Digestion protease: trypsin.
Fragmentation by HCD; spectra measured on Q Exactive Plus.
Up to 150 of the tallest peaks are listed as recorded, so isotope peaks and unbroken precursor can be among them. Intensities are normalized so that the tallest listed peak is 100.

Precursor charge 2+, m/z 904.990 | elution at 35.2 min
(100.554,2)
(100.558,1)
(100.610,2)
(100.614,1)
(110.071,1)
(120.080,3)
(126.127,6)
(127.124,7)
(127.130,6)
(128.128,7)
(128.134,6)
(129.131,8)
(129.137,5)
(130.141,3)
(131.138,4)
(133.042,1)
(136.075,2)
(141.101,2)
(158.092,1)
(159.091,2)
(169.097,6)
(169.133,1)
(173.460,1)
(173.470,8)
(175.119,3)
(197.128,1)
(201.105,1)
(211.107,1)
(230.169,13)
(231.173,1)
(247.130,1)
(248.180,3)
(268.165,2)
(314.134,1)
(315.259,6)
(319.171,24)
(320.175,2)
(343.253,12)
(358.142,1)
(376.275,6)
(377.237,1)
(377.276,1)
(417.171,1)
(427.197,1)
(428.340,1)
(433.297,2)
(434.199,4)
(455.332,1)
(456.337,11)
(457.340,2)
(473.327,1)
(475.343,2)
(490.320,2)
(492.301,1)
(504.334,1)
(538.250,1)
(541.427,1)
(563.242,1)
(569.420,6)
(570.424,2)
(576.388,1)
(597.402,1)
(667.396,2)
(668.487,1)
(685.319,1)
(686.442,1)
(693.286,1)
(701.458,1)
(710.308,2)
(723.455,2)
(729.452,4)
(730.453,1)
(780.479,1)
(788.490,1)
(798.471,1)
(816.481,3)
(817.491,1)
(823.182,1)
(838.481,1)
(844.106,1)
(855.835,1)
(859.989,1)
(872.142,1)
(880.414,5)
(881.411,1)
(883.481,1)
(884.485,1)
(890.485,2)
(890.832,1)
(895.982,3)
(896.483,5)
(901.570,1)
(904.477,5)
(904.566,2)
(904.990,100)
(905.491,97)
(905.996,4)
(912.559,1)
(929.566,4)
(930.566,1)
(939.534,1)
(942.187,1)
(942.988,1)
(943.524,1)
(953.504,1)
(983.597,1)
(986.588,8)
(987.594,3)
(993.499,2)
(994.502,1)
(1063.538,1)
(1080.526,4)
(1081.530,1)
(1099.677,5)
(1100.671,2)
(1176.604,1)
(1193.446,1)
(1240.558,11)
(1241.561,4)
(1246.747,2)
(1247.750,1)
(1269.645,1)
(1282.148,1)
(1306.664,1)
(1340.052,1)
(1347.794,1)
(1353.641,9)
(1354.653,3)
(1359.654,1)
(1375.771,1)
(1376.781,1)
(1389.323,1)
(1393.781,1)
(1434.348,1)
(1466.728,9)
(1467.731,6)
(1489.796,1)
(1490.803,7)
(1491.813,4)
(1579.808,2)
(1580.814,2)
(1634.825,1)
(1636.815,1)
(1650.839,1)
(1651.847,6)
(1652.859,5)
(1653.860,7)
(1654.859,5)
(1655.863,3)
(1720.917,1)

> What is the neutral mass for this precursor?
1807.965 Da, obtained as 2 × (m/z − 1.00728).

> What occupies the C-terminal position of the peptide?
Arginine, written R.

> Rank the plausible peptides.
(tmt)-LLLC(cam)SLGLFEDGSR, secure, 99%

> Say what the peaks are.
904.990  p²⁺
905.491  p²⁺ iso1
319.171  y3
230.169  cleaved tag
343.253  b1
456.337  b2
1240.558  y11
1353.641  y12
1466.728  y13
129.131  reporter
986.588  b7
127.124  reporter
128.128  reporter
1490.803  b11
128.134  reporter
569.420  b3
315.259  a1
1467.731  y13 iso1
127.130  reporter
126.127  reporter
129.137  reporter
896.483  p-NH3²⁺
1099.677  b8
880.414  y8
1491.813  b11 iso1
131.138  reporter
905.996  p²⁺ iso2
1080.526  y10
434.199  y4
929.566  b6
1241.561  y11 iso1
729.452  b4
175.119  y1
987.594  b7 iso1
895.982  p-H2O²⁺
816.481  b5
1354.653  y12 iso1
130.141  reporter
120.080  immonium F
1100.671  b8 iso1
993.499  y9
320.175  y3 iso1
457.340  b2 iso1
1246.747  b9
710.308  y6
570.424  b3 iso1
417.171  y4-NH3
994.502  y9 iso1
901.570  a6
881.411  y8 iso1
1375.771  b10
1081.530  y10 iso1
730.453  b4 iso1
701.458  a4
930.566  b6 iso1
788.490  a5
158.092  y1-NH3
541.427  a3
817.491  b5 iso1
428.340  a2
693.286  y6-NH3
563.242  y5
798.471  b5-H2O
1347.794  a10
133.042  immonium C(cam)
1376.781  b10 iso1
231.173  cleaved tag iso1
1247.750  b9 iso1

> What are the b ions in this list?
b1, b2, b3, b4, b5, b6, b7, b8, b9, b10 and b11.

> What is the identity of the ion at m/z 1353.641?
At m/z 1353.641 the ion is y12, which denotes the last 12 residues (LCSLGLFEDGSR), charge 1+.

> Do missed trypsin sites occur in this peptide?
No missed sites.